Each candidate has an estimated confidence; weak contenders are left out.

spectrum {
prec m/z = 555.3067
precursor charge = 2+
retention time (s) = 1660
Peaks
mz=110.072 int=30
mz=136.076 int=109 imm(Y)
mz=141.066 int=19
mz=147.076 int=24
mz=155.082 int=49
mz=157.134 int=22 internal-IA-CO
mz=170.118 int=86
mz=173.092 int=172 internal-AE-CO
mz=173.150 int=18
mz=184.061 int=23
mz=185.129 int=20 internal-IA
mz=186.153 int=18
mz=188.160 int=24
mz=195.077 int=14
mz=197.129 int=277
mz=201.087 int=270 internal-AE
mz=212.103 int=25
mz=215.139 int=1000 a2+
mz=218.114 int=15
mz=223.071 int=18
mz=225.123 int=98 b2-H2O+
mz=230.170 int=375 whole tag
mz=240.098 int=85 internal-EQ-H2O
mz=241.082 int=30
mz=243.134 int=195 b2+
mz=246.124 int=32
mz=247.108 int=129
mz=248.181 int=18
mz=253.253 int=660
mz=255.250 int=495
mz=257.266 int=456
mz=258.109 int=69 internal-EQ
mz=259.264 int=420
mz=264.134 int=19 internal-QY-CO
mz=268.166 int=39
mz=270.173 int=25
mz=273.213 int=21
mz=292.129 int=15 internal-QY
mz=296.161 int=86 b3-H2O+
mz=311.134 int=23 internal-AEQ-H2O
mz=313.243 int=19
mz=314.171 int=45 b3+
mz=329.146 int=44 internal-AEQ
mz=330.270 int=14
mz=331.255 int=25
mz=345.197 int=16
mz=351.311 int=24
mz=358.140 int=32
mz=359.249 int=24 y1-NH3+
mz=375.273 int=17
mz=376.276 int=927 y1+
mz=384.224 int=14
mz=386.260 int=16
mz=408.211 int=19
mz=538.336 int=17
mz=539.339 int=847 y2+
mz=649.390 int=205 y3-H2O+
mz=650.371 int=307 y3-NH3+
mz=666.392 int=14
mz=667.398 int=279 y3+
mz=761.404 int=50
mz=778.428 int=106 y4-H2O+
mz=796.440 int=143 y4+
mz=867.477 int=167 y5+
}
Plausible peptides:
  EIAEQYK[TMT6plex], probability 0.99
Modifications: a TMT 6/10/11-plex tag on K7 | Calculated monoisotopic mass: 1108.5967 Da | Matched intensity: 64% | Backbone bonds with an ion: 5 of 6 | Measured neutral mass: 1108.599 Da | Order not fixed by the main ion series: E1-I2

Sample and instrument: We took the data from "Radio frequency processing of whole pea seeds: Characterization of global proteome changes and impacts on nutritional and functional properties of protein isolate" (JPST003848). The sample under study is from Lathyrus oleraceus subsp. oleraceus. Sample details: material: seed protein isolate. The protein sample was treated with trypsin for digestion. For these measurements the instrument was Q Exactive.